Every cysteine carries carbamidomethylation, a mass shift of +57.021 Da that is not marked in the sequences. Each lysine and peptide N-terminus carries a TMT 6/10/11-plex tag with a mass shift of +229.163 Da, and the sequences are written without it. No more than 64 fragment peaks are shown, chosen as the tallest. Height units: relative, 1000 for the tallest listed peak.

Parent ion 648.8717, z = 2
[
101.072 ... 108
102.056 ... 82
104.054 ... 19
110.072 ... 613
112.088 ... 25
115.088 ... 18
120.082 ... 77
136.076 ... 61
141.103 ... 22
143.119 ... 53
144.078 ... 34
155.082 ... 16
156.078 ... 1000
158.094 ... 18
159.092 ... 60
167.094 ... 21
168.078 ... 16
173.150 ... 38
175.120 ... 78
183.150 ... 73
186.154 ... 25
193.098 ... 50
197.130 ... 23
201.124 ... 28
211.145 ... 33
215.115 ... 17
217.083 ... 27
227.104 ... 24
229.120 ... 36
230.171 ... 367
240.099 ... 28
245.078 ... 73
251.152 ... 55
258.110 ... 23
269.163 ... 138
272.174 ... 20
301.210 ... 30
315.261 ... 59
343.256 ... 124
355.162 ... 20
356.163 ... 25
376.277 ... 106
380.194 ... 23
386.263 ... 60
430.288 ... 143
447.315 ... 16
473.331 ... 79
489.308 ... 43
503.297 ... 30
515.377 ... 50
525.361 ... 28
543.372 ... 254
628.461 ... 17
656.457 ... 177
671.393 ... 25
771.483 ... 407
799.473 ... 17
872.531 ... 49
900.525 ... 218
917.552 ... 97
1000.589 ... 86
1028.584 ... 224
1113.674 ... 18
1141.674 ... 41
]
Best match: LSLIDEQLH
Conf.: 65%
Close rivals: LSLLDEQLH - 35%
Precursor neutral mass: 1295.729 Da
Fragment annotation (best match):
imm Q 101.072
imm E 102.056
imm H 110.072
y1 156.078
internal SL 201.124
internal DE-CO 217.083
internal ID 229.120
cleaved tag 230.171
internal EQ-H2O 240.099
internal DE 245.078
y2-H2O 251.152
internal EQ 258.110
y2 269.163
a1 315.261
b1 343.256
y3-NH3 380.194
b2 430.288
a3 515.377
b3-H2O 525.361
b3 543.372
a4 628.461
b4 656.457
b5 771.483
a6 872.531
b6 900.525
a7 1000.589
b7 1028.584
a8 1113.674
b8 1141.674

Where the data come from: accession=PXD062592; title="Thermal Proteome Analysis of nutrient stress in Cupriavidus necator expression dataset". Sampled organism(s): Cupriavidus necator H16. Experimental condition: strain: H16; material: cells. enzyme=trypsin. Run on Q Exactive. Fragment peaks have been charge-reduced to 1+ wherever their charge could be determined.